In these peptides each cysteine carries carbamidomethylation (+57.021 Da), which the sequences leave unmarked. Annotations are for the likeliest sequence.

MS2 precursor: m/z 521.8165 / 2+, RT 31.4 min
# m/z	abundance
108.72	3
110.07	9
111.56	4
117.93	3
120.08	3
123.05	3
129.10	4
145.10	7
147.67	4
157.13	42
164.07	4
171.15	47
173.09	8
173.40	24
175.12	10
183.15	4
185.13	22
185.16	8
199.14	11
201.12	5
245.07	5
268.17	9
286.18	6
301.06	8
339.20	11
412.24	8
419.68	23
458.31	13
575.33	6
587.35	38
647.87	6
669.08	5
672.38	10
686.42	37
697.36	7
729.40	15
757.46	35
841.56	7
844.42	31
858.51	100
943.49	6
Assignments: 175.12 y1+ | 458.31 y4+ | 587.35 y5+ | 686.42 y6+ | 757.46 y7+ | 858.51 y8+ | 185.13 b2+ | 286.18 b3+ | 268.17 b3-H2O+ | 339.20 b4-H2O+ | 157.13 a2+ | 145.10 internal-TA-CO | 173.09 internal-TA
Leading candidate: AITAVEALVR, 0.99
Modified residues: none
Error: +0.2 ppm
Matched intensity: 55%
Protein's organism: Ferrimicrobium acidiphilum
Stretches of unproven order: A1-I2, A7-V9

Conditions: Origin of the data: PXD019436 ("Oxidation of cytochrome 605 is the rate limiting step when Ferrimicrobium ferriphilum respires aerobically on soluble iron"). The sample analysed here came from Ferrimicrobium acidiphilum DSM 19497. The sample: run type: fraction series; strain: DSM 19497; material: cells; fraction: basic reverse phase fraction 10. Proteolysis was carried out with trypsin. The fragmentation method was HCD, and the measurements were made on Orbitrap Fusion.